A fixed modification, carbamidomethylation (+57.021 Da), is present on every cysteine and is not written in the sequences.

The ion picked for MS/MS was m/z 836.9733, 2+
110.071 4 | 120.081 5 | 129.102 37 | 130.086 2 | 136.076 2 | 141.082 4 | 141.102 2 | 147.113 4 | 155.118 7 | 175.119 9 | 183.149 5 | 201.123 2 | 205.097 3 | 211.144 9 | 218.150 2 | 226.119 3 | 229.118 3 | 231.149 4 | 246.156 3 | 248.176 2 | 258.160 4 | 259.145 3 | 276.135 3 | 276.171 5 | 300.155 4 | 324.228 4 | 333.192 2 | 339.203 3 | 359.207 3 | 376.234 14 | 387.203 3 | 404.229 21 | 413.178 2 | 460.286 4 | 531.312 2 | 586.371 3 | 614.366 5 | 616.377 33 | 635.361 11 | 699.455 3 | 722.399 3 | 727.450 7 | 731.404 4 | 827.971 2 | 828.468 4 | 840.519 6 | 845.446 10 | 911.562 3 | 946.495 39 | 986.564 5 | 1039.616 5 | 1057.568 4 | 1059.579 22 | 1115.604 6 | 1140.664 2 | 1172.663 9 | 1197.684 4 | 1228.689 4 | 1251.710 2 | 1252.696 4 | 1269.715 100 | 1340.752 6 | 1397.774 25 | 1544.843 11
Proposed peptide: KFGAPLITNDGVTIAR
Confidence: 99%
Mods: none | Theoretical neutral mass: 1671.9308 Da | Mass error: +0.7 ppm | Intensity explained: 77% | Bond coverage: 13 of 15
Fragment assignments: 120.081 = immonium F | 175.119 = y1+ | 183.149 = int(PL-CO) | 201.123 = int(VT) | 205.097 = int(FG) | 211.144 = int(PL) | 226.119 = int(GAP) | 246.156 = y2+ | 248.176 = a2+ | 258.160 = b2-H2O+ | 259.145 = b2-NH3+ | 276.135 = int(FGA) | 276.171 = b2+ | 324.228 = int(PLI) | 333.192 = b3+ | 339.203 = int(GAPL) | 376.234 = a4+ | 387.203 = b4-NH3+ | 404.229 = b4+ | 460.286 = y4+ | 586.371 = a6+ | 614.366 = b6+ | 616.377 = y6+ | 635.361 = y12++ | 699.455 = a7+ | 727.450 = b7+ | 731.404 = y7+ | 827.971 = precursor-H2O++ | 828.468 = precursor-H2O++ iso1 | 845.446 = y8+ | 946.495 = y9+ | 1057.568 = b10+ | 1059.579 = y10+ | 1172.663 = y11+ | 1251.710 = y12-H2O+ | 1252.696 = y12-NH3+ | 1269.715 = y12+ | 1340.752 = y13+ | 1397.774 = y14+ | 1544.843 = y15+

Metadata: Protein cleavage by trypsin. Fragmentation: HCD; instrument: Orbitrap Exploris 480.